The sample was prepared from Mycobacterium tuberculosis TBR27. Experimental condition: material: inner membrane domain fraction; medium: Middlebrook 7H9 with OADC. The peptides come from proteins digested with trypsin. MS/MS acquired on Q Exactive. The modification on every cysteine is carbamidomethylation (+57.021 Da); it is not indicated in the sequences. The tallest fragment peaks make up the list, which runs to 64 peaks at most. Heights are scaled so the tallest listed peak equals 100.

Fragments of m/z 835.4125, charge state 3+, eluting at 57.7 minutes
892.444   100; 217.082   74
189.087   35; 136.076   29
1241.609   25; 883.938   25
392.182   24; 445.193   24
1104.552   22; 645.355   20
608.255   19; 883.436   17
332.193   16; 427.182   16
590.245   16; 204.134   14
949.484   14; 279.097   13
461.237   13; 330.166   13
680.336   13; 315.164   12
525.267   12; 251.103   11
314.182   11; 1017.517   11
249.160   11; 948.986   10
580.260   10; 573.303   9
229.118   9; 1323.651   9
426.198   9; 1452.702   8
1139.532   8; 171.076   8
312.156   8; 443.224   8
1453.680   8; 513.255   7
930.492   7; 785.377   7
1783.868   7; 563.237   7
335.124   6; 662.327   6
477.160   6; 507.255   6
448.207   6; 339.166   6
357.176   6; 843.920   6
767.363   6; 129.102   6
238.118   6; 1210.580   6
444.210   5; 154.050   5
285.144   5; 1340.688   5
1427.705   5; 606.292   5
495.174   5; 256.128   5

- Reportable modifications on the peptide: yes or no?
  No modifications to list.

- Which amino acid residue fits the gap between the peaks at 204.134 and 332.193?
  The residue mass of glutamine (Q) is 128.059, which matches the gap of 128.059.

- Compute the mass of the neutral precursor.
  2503.216 Da, i.e. (m/z − 1.00728) × 3.

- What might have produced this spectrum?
  SELDYIPGTTSVHSSGLDALEQGK, 0.99

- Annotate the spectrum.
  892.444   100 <y18++>; 217.082   74 <b2>
189.087   35 <a2>; 136.076   29 <Imm-Y>
1241.609   25 <y12>; 883.938   25 <y18-NH3++>
392.182   24 <int. LDY>; 445.193   24 <b4>
1104.552   22 <y11>; 645.355   20 <y6>
608.255   19 <b5>; 883.436   17 <y18-H2O++>
332.193   16 <y3>; 427.182   16 <b4-H2O>
590.245   16 <b5-H2O>; 204.134   14 <y2>
949.484   14 <y19++ M+1>; 279.097   13 <int. DY>
461.237   13 <y4>; 330.166   13 <b3>
680.336   13 <unassigned>; 315.164   12 <y3-NH3>
525.267   12 <unassigned>; 251.103   11 <int. DY-CO>
314.182   11 <y3-H2O>; 1017.517   11 <y10>
249.160   11 <unassigned>; 948.986   10 <y19++>
580.260   10 <a5>; 573.303   9 <unassigned>
229.118   9 <int. LD>; 1323.651   9 <y13-NH3>
426.198   9 <unassigned>; 1452.702   8 <unassigned>
1139.532   8 <unassigned>; 171.076   8 <unassigned>
312.156   8 <b3-H2O>; 443.224   8 <y4-H2O>
1453.680   8 <unassigned>; 513.255   7 <unassigned>
930.492   7 <y9>; 785.377   7 <unassigned>
1783.868   7 <y18>; 563.237   7 <unassigned>
335.124   6 <unassigned>; 662.327   6 <y13-NH3++>
477.160   6 <unassigned>; 507.255   6 <unassigned>
448.207   6 <unassigned>; 339.166   6 <unassigned>
357.176   6 <int. PGTT>; 843.920   6 <y17++>
767.363   6 <unassigned>; 129.102   6 <y1-H2O>
238.118   6 <int. PGT-H2O>; 1210.580   6 <unassigned>
444.210   5 <y4-NH3>; 154.050   5 <unassigned>
285.144   5 <unassigned>; 1340.688   5 <y13>
1427.705   5 <y14>; 606.292   5 <unassigned>
495.174   5 <unassigned>; 256.128   5 <int. PGT>

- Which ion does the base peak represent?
  Ion: y18++. m/z: 892.444. Corresponds to the last 18 residues (PGTTSVHSSGLDALEQGK), charge 2+.

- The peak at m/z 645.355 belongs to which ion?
  Ion y6 is the peak at m/z 645.355: the last 6 residues (ALEQGK), charge 1+.

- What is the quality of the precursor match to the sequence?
  The error is +3.1 ppm, given a calculated m/z of 835.4099.